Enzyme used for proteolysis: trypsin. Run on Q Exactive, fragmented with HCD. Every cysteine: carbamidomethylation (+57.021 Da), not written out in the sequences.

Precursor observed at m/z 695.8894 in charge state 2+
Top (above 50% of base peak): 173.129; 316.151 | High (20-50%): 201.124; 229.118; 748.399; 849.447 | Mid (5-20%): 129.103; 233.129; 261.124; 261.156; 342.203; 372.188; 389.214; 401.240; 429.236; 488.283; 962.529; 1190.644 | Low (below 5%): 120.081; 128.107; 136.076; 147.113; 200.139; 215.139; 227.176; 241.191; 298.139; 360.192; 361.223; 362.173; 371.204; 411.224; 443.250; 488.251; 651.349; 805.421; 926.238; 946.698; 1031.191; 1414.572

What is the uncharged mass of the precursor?
Multiplying (m/z − 1.00728) by 2 gives a neutral mass of 1389.764 Da.

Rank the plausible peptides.
SIDLLTPYVQGGK
Probability: 99%

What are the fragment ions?
y1 (147.11), y3 (261.16), y4 (389.21), y5 (488.28), y6 (651.35), y7 (748.40), y8 (849.45), y9 (962.53), y11 (1190.64), b2 (201.12), b3 (316.15), b4 (429.24), y1-H2O (129.10), y4-H2O (371.20), y4-NH3 (372.19), b3-H2O (298.14), b4-H2O (411.22), a2 (173.13), a4 (401.24), int(LT) (215.14), int(LL) (227.18), int(ID) (229.12), int(PY-CO) (233.13), int(PY) (261.12), int(IDL) (342.20), int(PYV) (360.19), int(TPY) (362.17), int(DLLT) (443.25), int(PYVQ) (488.25), immonium Y (136.08)